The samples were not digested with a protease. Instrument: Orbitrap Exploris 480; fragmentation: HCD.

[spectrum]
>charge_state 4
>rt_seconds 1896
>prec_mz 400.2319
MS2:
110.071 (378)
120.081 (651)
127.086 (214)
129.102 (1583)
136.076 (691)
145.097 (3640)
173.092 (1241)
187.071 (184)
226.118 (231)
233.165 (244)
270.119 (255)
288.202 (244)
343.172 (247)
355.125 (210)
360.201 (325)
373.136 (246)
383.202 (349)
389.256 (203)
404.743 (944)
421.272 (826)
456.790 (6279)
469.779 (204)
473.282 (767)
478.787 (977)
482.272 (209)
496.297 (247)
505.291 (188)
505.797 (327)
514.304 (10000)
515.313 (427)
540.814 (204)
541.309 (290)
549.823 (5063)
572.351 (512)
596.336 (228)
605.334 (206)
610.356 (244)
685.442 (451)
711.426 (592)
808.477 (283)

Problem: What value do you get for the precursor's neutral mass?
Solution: 1596.898 Da, which is the difference m/z − 1.00728 multiplied by 4.

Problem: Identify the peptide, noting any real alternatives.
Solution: KFLEENKVKVLHN 99%

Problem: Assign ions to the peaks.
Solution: 110.07 (immonium H); 120.08 (immonium F); 270.12 (y2); 383.20 (y3); 389.26 (b3); 482.27 (y4); 540.81 (y9^2); 549.82 (b9-H2O^2); 596.34 (y10-H2O^2); 605.33 (y10^2); 610.36 (y5)
Another precursor seems to contribute: QDEIIDKSYTPSKIRHA (5+), giving 373.14 (b3); 496.30 (y4); 711.43 (y6); 808.48 (y7)